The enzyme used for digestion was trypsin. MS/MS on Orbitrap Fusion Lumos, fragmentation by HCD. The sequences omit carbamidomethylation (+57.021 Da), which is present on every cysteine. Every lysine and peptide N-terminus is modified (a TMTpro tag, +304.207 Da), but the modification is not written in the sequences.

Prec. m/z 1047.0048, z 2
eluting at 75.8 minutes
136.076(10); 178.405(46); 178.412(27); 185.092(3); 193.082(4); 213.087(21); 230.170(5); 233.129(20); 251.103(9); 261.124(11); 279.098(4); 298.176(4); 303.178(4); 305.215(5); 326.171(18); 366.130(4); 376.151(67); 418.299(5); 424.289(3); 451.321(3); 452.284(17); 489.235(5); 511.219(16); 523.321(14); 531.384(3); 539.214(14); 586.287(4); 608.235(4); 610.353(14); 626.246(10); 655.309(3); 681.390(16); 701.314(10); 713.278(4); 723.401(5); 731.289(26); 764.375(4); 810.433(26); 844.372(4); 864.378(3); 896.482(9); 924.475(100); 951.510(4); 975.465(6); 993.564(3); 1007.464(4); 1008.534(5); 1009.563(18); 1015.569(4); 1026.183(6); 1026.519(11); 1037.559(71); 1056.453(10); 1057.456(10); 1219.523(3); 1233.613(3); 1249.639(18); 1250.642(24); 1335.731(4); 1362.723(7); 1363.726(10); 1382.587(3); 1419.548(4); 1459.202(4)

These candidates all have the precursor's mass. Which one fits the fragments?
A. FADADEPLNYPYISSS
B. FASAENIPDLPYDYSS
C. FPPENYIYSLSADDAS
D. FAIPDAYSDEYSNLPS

Choose B, FASAENIPDLPYDYSS. Compare the matched b and y ions: 3 for A, 13 for B, 1 for C and 2 for D.

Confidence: 0.99
Assigned peaks:
  193.082 y2
  731.289 y6
  844.372 y7
  1056.453 y9
  452.284 b1
  523.321 b2
  610.353 b3
  681.390 b4
  810.433 b5
  924.475 b6
  1037.559 b7
  1249.639 b9
  1362.723 b10
  713.278 y6-H2O
  424.289 a1
  896.482 a6
  1009.563 a7
  185.092 int PD-CO
  213.087 int PD
  233.129 int PY-CO
  251.103 int YS
  261.124 int PY
  279.098 int YD
  326.171 int IPD
  366.130 int DYS
  376.151 int PYD
  489.235 int DLPY
  539.214 int PYDY
  586.287 int PDLPY
  626.246 int PYDYS
  701.314 int PDLPYD
  136.076 immonium Y
  305.215 intact tag
  1057.456 y9 isotope
  1250.642 b9 isotope
  1363.726 b10 isotope